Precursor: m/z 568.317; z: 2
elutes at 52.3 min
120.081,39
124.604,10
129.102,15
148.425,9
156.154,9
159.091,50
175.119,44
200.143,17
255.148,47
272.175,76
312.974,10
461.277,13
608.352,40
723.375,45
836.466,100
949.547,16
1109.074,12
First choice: WLLDFASKR (99%)
Calculated monoisotopic mass: 1134.6186 Da
Explained intensity: 77%
Cleavages seen: 6 of 8
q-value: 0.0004
Protein: Long-chain-fatty-acid--CoA ligase 1 (ACSL1, P33121)
Protein's organism: Homo sapiens
Measured neutral mass: 1134.619 Da
Residues the ladder does not order: A6-K8
Annotated peaks: 175.119 y1, 461.277 y4, 608.352 y5, 723.375 y6, 836.466 y7, 949.547 y8, 272.175 a2, 120.081 immonium F, 159.091 immonium W

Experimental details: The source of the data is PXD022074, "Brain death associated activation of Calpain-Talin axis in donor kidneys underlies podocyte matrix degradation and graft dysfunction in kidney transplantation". Organism(s): Homo sapiens. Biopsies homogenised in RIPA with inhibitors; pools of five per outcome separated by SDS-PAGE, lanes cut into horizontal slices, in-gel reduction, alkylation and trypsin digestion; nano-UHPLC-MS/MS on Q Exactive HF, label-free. The sample: run type: fraction series; material: kidney cortex biopsy, pooled; fraction: gel slice 10. Digestion of the proteins employed trypsin. The peptides were measured on Q Exactive HF.